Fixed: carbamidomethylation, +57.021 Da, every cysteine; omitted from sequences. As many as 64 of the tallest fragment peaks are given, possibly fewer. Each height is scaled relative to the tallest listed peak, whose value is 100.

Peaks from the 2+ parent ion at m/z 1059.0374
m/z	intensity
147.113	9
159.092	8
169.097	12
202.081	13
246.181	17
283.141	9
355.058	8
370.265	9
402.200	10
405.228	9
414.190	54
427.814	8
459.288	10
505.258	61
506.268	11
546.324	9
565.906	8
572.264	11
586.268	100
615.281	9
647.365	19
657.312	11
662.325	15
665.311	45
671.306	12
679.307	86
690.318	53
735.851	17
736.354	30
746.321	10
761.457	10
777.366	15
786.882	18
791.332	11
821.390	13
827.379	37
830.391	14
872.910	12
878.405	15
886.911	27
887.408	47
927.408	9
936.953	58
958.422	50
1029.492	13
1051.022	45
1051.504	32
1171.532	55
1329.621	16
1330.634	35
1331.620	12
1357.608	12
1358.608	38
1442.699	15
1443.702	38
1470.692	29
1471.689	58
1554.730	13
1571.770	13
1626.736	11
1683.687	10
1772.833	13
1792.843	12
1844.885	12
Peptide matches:
- RFEQEHMVNWITSNVVK, probability 99%
Elemental formula: C94H145N27O27S
Monoisotopic mass: 2116.0524 Da
Mass error: +3.7 ppm
Share of listed intensity explained: 48%
Bonds covered: 11 of 16
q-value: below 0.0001
Protein: ATP synthase subunit b (MEDL_26226, A0A8S3S1F7)
Neutral mass: 2116.060 Da
Order not shown by the fragments: R1-E5, V8-N9
Peak annotations: b9^2 (586.268) | b10^2 (679.307) | b9 (1171.532) | b5 (690.318) | b7 (958.422) | b14^2 M+1 (887.408) | b6 (827.379) | b11^2 M+1 (736.354) | b11 (1470.692) | b14^2 (886.911) | y6 (647.365) | b11^2 (735.851) | y2 (246.181) | a10 (1329.621) | a5 (662.325) | a11 (1442.699) | b14-NH3^2 (878.405) | b12-H2O^2 (777.366) | internal SN (202.081) | b10 (1357.608) | y4 (459.288) | internal TSNV (402.200) | y1 (147.113) | a3 (405.228) | y5 (546.324) | immonium W (159.092)

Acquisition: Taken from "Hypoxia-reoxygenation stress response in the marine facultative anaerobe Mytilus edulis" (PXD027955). The biological material was derived from Mytilus edulis. Sample conditions: material: digestive gland mitochondria; extract: phosphoprotein enrichment; treatment: normoxic control. Peptides were generated by digestion with trypsin. The measurements were made on Q Exactive.